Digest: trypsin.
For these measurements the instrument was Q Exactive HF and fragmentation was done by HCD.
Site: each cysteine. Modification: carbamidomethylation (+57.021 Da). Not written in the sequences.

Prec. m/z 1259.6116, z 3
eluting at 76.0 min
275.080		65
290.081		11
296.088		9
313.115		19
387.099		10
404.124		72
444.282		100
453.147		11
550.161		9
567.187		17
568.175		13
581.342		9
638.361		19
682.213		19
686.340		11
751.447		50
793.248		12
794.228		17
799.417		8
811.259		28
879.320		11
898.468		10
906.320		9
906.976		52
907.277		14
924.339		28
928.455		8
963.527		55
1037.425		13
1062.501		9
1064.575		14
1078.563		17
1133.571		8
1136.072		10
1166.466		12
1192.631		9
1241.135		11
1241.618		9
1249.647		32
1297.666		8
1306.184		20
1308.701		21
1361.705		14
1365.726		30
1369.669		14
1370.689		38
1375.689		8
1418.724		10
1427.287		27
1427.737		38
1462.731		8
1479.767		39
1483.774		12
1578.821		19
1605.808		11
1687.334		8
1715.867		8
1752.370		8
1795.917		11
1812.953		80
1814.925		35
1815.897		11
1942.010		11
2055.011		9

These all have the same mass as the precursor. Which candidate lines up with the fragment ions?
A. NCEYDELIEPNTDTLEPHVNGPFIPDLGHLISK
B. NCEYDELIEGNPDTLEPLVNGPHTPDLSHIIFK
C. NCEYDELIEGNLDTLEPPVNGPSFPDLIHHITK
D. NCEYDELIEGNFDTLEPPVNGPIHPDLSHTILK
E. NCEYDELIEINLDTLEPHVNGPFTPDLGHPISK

Choose E, NCEYDELIEINLDTLEPHVNGPFTPDLGHPISK.

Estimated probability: 99%
Peaks accounted for: b2 (275.080); internal CE (290.081); b3-NH3 (387.099); b3 (404.124); y4 (444.282); internal CEY (453.147); b4-NH3 (550.161); b4 (567.187); internal CEYD (568.175); y5 (581.342); y6 (638.361); b5 (682.213); y7 (751.447); b6-H2O (793.248); b6-NH3 (794.228); b6 (811.259); y17-NH3++ (898.468); b7-H2O (906.320); y17++ (906.976); b7 (924.339); y9 (963.527); b8 (1037.425); y10 (1064.575); y20++ (1078.563); y21++ (1136.072); b9 (1166.466); y22++ (1192.631); y23-NH3++ (1241.135); y23++ (1249.647); y24-NH3++ (1297.666); y24++ (1306.184); y12 (1308.701); y25-H2O++ (1361.705); y13 (1365.726); y25++ (1370.689); y26-NH3++ (1418.724); y14-NH3 (1462.731); y14 (1479.767); y27++ (1483.774); y15 (1578.821); y29++ (1605.808); y30++ (1687.334); y16 (1715.867); y17-NH3 (1795.917); y17 (1812.953); y18 (1942.010)